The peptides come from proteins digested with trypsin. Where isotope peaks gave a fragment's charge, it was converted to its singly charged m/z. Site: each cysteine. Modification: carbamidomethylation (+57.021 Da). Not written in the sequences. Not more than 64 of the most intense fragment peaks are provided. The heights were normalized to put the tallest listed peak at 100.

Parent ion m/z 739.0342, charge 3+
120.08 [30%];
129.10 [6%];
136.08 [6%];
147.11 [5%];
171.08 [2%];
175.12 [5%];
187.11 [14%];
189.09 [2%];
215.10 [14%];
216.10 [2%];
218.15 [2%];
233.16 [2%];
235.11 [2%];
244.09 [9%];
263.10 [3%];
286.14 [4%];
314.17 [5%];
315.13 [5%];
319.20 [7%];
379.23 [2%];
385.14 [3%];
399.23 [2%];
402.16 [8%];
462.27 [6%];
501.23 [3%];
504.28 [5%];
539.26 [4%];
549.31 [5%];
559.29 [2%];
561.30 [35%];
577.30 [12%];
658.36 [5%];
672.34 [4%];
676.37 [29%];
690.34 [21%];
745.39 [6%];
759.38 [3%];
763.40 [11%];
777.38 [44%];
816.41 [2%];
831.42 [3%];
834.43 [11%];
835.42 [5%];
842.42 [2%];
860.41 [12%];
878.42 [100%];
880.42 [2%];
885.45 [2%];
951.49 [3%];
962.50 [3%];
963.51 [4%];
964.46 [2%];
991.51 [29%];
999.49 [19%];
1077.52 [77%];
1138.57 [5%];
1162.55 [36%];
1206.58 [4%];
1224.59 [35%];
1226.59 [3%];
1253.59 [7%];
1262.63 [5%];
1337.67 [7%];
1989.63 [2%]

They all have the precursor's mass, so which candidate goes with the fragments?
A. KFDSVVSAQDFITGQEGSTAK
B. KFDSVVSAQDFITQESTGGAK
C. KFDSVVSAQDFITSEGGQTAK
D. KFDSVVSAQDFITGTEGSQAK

Choice C, KFDSVVSAQDFITSEGGQTAK.

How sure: 0.99
Fragment matches:
147.11	y1 +K
218.15	y2 +A
319.20	y3 +T
504.28	y5 +GQ
561.30	y6 +G
690.34	y7 +E
777.38	y8 +S
878.42	y9 +T
991.51	y10 +I
1138.57	y11 +F
1253.59	y12 +D
577.30	b5
676.37	b6 +V
763.40	b7 +S
834.43	b8 +A
962.50	b9 +Q
1077.52	b10 +D
539.26	b10^2+
1224.59	b11 +F
1337.67	b12 +I
999.49	b19^2+
129.10	y1-H2O
672.34	y7-H2O
860.41	y9-H2O
559.29	b5-H2O
658.36	b6-H2O
745.39	b7-H2O
1206.58	b11-H2O
549.31	a5
171.08	internal-TS-H2O
187.11	internal-SV
189.09	internal-TS
235.11	internal-FD-CO
244.09	internal-QD
263.10	internal-FD
315.13	internal-AQD
402.16	internal-SAQD
120.08	imm F